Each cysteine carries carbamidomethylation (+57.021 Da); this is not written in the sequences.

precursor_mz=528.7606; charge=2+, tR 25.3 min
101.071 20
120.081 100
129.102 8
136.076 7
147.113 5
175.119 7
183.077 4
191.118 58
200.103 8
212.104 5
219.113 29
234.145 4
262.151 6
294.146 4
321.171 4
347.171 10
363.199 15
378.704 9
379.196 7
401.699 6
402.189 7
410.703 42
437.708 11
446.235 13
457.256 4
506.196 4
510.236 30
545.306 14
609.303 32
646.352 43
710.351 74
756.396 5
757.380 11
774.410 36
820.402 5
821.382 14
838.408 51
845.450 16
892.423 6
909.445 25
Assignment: FAQTVM[+15.9949]TSR, near certain
Modified residues: oxidation on M6; Molecular formula: C44H73N13O15S; Calculated monoisotopic mass: 1055.5070 Da; Precursor error: -0.3 ppm; Cleavages seen: 8 of 8; Source protein: Interleukin-1 receptor-associated kinase 4 (IRAK4, Q9NWZ3); Measured neutral mass: 1055.507 Da; Order not shown by the fragments: none
Fragment assignments:
175.119,y1 +R
262.151,y2 +S
363.199,y3 +T
510.236,y4 +M[+15.9949]
609.303,y5 +V
710.351,y6 +T
838.408,y7 +Q
909.445,y8 +A
219.113,b2 +FA
347.171,b3 +Q
446.235,y4-CH4SO
545.306,y5-CH4SO
646.352,y6-CH4SO
774.410,y7-CH4SO
820.402,y7-H2O
821.382,y7-NH3
410.703,y7-H2O++
845.450,y8-CH4SO
892.423,y8-NH3
191.118,a2
200.103,int(AQ)
101.071,imm Q
120.081,imm F

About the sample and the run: Organism of origin: Homo sapiens. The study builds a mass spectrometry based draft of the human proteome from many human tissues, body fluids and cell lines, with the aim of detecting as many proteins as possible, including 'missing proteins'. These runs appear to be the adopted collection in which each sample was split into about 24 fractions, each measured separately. Protein digestion was performed with trypsin. Fragmentation | HCD.